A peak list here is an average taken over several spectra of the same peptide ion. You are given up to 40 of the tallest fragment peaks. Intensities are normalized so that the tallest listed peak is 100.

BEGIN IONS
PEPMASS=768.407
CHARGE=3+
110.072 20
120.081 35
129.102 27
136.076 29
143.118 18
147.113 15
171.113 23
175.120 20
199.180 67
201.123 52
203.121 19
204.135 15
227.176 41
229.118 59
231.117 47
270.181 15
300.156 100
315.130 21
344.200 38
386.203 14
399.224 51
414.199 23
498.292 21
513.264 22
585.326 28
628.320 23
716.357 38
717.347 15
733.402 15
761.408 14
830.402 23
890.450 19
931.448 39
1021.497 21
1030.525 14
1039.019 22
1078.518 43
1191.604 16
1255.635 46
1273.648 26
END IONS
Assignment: LLEINHAHLQLMESLLDEGK
P(correct): 0.90
Modifications: none
Molecular formula: C101H167N27O32S
Calculated mass: 2302.1991 Da
Share of listed intensity explained: 24%
Cleavages seen: 7 of 19
Taxon: Escherichia coli
Order not shown by the fragments: E3-Q10, S14-E18
Assigned peaks: 147.113: y1, 204.135: y2, 761.408: y7, 890.450: y8, 1021.497: y9, 1039.019: y18^2+, 227.176: b2, 585.326: b10^2+, 129.102: y1-18, 199.180: a2, 110.072: immonium H

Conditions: The biological source of the sample is Escherichia coli. Fragmentation by HCD.